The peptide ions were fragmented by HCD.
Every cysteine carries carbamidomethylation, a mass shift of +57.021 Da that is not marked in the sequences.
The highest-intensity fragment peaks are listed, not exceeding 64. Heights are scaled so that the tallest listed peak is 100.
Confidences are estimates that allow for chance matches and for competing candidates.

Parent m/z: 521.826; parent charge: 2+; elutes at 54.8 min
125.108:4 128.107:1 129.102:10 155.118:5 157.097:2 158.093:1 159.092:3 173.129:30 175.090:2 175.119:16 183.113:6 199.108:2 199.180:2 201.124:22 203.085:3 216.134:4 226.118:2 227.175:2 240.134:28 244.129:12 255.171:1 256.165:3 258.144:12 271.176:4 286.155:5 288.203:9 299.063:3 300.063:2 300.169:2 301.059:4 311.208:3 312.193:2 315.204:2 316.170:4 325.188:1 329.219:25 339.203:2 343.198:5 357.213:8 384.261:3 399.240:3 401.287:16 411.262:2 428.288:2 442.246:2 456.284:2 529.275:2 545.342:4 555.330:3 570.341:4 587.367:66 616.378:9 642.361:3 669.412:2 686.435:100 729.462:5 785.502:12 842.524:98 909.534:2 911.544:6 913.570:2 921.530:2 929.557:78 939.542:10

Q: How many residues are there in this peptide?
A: Its length is 9 residues.

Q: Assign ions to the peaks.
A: y1 +R = 175.119, y2 +I = 288.203, y3 +L = 401.287, y4 +W = 587.367, y5 +V = 686.435, y6 +V = 785.502, y7 +G = 842.524, y8 +S = 929.557, b2 +LS = 201.124, b3 +G = 258.144, b4 +V = 357.213, b5 +V = 456.284, b6 +W = 642.361, y1-17 = 158.093, y2-17 = 271.176, y3-17 = 384.261, y4-17 = 570.341, y5-17 = 669.412, y8-18 = 911.544, b2-18 = 183.113, b3-18 = 240.134, b4-18 = 339.203, a2 = 173.129, a4 = 329.219, a5 = 428.288, int(GV-28) = 129.102, int(GV) = 157.097, int(LI-28) = 199.180, int(SGV-18) = 226.118, int(LI) = 227.175, int(SGV) = 244.129, int(GVV) = 256.165, int(VW) = 286.155, int(WL) = 300.169, int(SGVV) = 343.198, int(VWL) = 399.240, int(GVVW) = 442.246, W immonium = 159.092

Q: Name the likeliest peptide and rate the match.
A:
- LSGVVWLIR: 0.99

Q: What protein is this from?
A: N-acetylglucosamine-1-phosphodiester alpha-N-acetylglucosaminidase (NAGPA, Q9UK23), residues 199 to 207.